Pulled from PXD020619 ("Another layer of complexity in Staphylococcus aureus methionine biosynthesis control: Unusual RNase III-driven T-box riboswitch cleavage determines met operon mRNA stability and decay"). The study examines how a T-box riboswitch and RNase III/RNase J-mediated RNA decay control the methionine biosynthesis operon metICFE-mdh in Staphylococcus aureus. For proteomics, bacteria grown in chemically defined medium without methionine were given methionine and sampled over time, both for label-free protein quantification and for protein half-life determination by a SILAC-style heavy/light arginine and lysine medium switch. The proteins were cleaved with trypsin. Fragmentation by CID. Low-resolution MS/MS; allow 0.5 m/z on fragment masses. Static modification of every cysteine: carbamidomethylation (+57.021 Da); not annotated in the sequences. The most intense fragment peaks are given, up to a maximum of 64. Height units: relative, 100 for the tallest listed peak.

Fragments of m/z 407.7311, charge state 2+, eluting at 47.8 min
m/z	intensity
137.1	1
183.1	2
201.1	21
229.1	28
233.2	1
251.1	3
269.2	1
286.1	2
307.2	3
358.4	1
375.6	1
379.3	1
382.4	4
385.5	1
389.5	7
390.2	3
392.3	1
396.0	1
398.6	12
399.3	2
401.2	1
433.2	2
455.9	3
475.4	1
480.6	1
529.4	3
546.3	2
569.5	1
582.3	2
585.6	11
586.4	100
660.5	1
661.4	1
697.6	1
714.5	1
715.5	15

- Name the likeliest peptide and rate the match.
  VEGFLNK[Label:13C(6)15N(2)], 0.99

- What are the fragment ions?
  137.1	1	n/a
183.1	2	n/a
201.1	21	a2+
229.1	28	b2+
233.2	1	n/a
251.1	3	y2-H2O+
269.2	1	n/a
286.1	2	n/a
307.2	3	n/a
358.4	1	n/a
375.6	1	n/a
379.3	1	n/a
382.4	4	y3+
385.5	1	n/a
389.5	7	n/a
390.2	3	n/a
392.3	1	n/a
396.0	1	n/a
398.6	12	p-H2O++
399.3	2	n/a
401.2	1	n/a
433.2	2	n/a
455.9	3	n/a
475.4	1	n/a
480.6	1	n/a
529.4	3	y4+
546.3	2	n/a
569.5	1	n/a
582.3	2	n/a
585.6	11	n/a
586.4	100	y5+
660.5	1	n/a
661.4	1	n/a
697.6	1	n/a
714.5	1	n/a
715.5	15	y6+

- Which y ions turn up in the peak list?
  y3, y4, y5 and y6.